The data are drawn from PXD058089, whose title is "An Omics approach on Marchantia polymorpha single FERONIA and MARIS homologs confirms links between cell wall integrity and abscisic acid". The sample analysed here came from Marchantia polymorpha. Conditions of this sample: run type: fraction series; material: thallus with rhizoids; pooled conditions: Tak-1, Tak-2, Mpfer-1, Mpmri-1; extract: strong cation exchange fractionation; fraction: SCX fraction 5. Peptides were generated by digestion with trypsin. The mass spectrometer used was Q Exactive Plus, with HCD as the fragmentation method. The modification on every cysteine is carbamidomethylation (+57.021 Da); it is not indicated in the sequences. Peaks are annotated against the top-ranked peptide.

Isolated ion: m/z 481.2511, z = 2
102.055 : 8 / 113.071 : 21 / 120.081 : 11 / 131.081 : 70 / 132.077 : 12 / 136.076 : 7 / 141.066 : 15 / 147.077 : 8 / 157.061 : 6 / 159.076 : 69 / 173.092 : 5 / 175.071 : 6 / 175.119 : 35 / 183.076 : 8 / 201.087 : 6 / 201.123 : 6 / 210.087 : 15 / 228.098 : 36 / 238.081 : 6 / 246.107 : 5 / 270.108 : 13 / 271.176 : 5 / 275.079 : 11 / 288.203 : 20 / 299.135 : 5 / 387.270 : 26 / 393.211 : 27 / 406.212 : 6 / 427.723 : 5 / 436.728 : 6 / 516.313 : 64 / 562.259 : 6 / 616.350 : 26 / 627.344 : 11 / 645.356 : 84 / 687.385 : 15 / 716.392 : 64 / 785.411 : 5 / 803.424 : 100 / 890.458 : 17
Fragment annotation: 102.055 is Imm-E, 131.081 is a2, 141.066 is b2-H2O, 147.077 is SS-CO internal, 157.061 is SS-H2O internal, 159.076 is b2, 173.092 is AE-CO internal, 175.071 is SS internal, 175.119 is y1, 183.076 is AE-H2O internal, 201.087 is AE internal, 228.098 is b3-H2O, 246.107 is b3, 271.176 is y2-NH3, 288.203 is y2, 299.135 is b4-H2O, 387.270 is y3, 393.211 is y7-H2O²⁺, 436.728 is y8-H2O²⁺, 516.313 is y4, 627.344 is y5-H2O, 645.356 is y5, 716.392 is y6, 785.411 is y7-H2O, 803.424 is y7, 890.458 is y8
Assignment: ASSAEEVLR, 0.99
Modified residues: none; Mass error: +0.0 ppm; Intensity explained: 82%; From protein: glycerate dehydrogenase (AXG93_3384s1960, A0A176WGK2); Protein's organism: Marchantia polymorpha